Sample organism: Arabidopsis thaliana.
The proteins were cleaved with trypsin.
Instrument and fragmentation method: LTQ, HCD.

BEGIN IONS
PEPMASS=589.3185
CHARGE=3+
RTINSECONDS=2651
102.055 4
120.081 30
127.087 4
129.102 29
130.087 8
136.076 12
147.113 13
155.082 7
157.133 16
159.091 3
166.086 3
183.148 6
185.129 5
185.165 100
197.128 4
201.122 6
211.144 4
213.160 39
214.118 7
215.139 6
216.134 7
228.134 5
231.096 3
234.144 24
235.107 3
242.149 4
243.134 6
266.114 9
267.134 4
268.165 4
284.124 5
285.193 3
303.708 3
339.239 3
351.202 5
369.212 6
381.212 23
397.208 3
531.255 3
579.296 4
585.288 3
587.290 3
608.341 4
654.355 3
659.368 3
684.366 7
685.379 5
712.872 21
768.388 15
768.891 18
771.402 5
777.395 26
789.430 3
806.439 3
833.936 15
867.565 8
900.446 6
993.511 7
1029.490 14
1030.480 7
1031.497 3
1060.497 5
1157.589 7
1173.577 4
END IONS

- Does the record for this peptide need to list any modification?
  None.

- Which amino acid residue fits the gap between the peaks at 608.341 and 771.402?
  Here the gap is 163.061, a match for tyrosine (Y) with its residue mass of 163.063.

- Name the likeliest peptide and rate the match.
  {"VLEGPLKEEYNIFSK": "high"}

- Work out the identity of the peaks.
  102.055,imm E
120.081,imm F
127.087,internal-GP-CO
129.102,y1-H2O
130.087,y1-NH3
136.076,imm Y
147.113,y1
155.082,internal-GP
183.148,internal-PL-CO
185.165,a2
211.144,internal-PL
213.160,b2
215.139,internal-LE-CO
216.134,y2-H2O
228.134,internal-NI
234.144,y2
235.107,internal-FS
243.134,internal-LE
266.114,internal-EGP-H2O
268.165,internal-GPL
284.124,internal-EGP
339.239,internal-PLK
381.212,y3
397.208,internal-LEGP
579.296,y9++
608.341,y5
684.366,y11++
712.872,y12++
768.388,y13-H2O++
768.891,y13-H2O++ isotope
771.402,y6
777.395,y13++
833.936,y14++
900.446,y7
1029.490,y8
1157.589,y9

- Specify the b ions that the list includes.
  b2.